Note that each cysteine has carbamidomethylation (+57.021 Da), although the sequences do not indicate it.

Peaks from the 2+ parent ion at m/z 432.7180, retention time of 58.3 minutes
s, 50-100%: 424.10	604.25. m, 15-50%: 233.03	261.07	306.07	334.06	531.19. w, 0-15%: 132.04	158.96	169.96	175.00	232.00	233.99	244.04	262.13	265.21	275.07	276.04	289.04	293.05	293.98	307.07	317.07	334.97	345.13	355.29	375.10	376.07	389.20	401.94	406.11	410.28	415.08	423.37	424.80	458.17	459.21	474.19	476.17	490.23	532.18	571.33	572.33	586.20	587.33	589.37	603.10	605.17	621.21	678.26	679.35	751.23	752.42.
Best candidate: EQMSKNK
Confidence in the match: tentative, 45%
Next best: WFGTEPK, doubtful, 10%; LM(+15.99)SDLNR, doubtful, 5%
Peak identities (top candidate): y2-NH3 (244.04), y2 (261.07), precursor-H2O 2+ (424.10), b5-H2O (586.20), y5-H2O (589.37), b5 (604.25), b5 M+1 (605.17)

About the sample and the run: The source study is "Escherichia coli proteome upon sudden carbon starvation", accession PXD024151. Sampled organism(s): Escherichia coli. Sample details: material: cells. The protease used was trypsin. Instrument = LTQ Orbitrap Elite; fragmentation = CID. Fragments were measured at unit resolution, so match them within 0.5 m/z.